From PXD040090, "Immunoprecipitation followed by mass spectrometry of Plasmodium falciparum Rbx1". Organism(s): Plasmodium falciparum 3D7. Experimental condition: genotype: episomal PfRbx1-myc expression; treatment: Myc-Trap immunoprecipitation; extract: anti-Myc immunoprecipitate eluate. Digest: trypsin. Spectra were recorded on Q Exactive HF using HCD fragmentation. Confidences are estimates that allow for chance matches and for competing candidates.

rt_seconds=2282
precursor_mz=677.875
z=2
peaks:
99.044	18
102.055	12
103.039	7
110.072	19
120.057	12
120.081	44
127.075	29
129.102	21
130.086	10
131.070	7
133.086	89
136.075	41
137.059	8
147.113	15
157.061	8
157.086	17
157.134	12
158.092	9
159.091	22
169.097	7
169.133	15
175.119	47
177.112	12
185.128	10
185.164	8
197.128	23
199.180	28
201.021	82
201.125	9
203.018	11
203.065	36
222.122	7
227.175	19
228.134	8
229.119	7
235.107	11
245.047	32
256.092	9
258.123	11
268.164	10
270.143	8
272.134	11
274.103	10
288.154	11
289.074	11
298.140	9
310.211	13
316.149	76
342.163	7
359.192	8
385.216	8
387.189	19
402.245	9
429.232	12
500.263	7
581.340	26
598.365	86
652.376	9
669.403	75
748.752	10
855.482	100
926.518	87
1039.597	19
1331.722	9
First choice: SDLLAWAPVLNR
Estimated confidence: firm, 99%
Calculated monoisotopic mass: 1353.7405 Da; Cleavages seen: 8 of 11; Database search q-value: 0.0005; Protein match: HECT-type E3 ubiquitin transferase (PF3D7_0826100, Q8IB94); Position in protein: 52-63; Neutral mass: 1353.735 Da; Order not shown by the fragments: S1-D2, P8-V9, L10-N11
Peak assignments: 175.119 y1, 402.245 y3, 598.365 y5, 669.403 y6, 855.482 y7, 926.518 y8, 1039.597 y9, 203.065 b2, 316.149 b3, 429.232 b4, 158.092 y1-NH3, 272.134 y2-NH3, 385.216 y3-NH3, 581.340 y5-NH3, 652.376 y6-NH3, 298.140 b3-H2O, 288.154 a3, 157.134 LA-CO internal, 169.097 AP internal, 169.133 PV-CO internal, 185.128 LA internal, 197.128 PV internal, 199.180 LL-CO internal, 201.125 DL-CO internal, 227.175 LL internal, 228.134 LN internal, 229.119 DL internal, 258.123 AW internal, 268.164 APV internal, 310.211 PVL internal, 159.091 imm(W)